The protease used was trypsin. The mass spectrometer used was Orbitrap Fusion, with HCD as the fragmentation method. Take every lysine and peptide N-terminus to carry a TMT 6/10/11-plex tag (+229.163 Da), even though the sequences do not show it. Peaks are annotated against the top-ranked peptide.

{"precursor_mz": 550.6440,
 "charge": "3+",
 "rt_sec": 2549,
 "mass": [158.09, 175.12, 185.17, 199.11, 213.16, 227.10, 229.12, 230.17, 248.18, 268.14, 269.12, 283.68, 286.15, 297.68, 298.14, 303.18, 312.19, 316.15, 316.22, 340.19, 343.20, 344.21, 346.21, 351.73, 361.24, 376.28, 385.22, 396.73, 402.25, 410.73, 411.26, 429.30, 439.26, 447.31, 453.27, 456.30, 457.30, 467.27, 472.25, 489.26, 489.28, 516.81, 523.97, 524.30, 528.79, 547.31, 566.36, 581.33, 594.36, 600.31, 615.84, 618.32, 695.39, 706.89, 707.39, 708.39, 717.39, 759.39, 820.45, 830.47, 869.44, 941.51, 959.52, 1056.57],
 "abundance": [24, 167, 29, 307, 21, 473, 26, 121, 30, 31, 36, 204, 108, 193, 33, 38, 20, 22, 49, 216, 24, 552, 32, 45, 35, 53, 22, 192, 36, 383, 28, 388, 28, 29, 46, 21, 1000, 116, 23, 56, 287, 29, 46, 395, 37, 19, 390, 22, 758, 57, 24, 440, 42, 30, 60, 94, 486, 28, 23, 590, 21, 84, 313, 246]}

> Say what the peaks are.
[(175.12, "y1"), (303.18, "y2"), (402.25, "y3"), (489.28, "y4"), (618.32, "y5"), (717.39, "y6"), (830.47, "y7"), (959.52, "y8"), (1056.57, "y9"), (528.79, "y9²⁺"), (344.21, "b1"), (457.30, "b2"), (594.36, "b3"), (297.68, "b3²⁺"), (346.21, "b4²⁺"), (820.45, "b5"), (410.73, "b5²⁺"), (467.27, "b6²⁺"), (516.81, "b7²⁺"), (581.33, "b8²⁺"), (158.09, "y1-NH3"), (286.15, "y2-NH3"), (385.22, "y3-NH3"), (472.25, "y4-NH3"), (600.31, "y5-H2O"), (941.51, "y8-H2O"), (615.84, "b9-H2O²⁺"), (316.22, "a1"), (429.30, "a2"), (566.36, "a3"), (185.17, "int. LV-CO"), (199.11, "int. PE-CO"), (213.16, "int. LV"), (227.10, "int. PE"), (229.12, "int. VE"), (298.14, "int. VES-H2O"), (316.15, "int. VES"), (340.19, "int. PEL"), (439.26, "int. PELV"), (230.17, "whole tag")]

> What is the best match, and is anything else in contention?
NLHPELVESVQR - very high

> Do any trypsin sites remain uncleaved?
Count: 0.